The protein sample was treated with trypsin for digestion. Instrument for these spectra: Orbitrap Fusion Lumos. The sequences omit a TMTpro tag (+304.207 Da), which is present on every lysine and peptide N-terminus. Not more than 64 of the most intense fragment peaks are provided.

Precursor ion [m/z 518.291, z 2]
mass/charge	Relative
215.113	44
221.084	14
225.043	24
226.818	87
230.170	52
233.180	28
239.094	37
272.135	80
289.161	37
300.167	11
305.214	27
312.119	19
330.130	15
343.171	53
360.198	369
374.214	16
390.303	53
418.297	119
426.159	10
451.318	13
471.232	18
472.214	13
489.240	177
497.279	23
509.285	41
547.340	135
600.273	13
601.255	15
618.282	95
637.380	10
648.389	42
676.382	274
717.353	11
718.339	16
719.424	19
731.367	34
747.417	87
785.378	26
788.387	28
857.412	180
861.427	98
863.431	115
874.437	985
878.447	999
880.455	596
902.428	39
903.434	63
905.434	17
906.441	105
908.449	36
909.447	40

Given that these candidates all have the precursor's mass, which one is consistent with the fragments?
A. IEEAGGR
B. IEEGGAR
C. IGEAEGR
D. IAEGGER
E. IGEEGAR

A
The counts of b and y ions that match are 8 for A, 6 for B, 2 for C, 2 for D and 2 for E.

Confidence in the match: 99%
Peak labels: 289.161 y3, 360.198 y4, 489.240 y5, 618.282 y6, 418.297 b1, 547.340 b2, 676.382 b3, 747.417 b4, 215.113 y2-NH3, 272.135 y3-NH3, 343.171 y4-NH3, 471.232 y5-H2O, 472.214 y5-NH3, 600.273 y6-H2O, 601.255 y6-NH3, 390.303 a1, 648.389 a3, 719.424 a4, 509.285 prec-H2O^2, 312.119 int EEA-H2O, 330.130 int EEA, 305.214 intact tag